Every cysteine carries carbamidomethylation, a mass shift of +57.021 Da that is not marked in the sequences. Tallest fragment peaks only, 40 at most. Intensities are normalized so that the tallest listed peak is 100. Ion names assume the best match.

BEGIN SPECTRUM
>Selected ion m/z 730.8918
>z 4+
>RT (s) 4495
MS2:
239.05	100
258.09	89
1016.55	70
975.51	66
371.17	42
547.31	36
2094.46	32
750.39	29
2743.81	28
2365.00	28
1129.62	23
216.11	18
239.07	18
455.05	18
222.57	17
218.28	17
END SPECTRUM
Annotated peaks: 547.31 is y5, 1016.55 is y10, 1129.62 is y11, 750.39 is y14^2+, 975.51 is b9, 371.17 is internal PCI
Candidates:
  GLYGIKEDVFLSVPCILGQNGISDVVK 60%
Observed mass: 2919.538 Da

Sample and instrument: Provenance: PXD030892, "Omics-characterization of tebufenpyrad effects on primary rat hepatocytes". The sample was prepared from Rattus norvegicus. Experimental condition: treatment: vehicle (DMSO); dose: 0 µM (1% DMSO); time: 24 h. Enzyme: trypsin. Measurements were performed with Q Exactive as the instrument.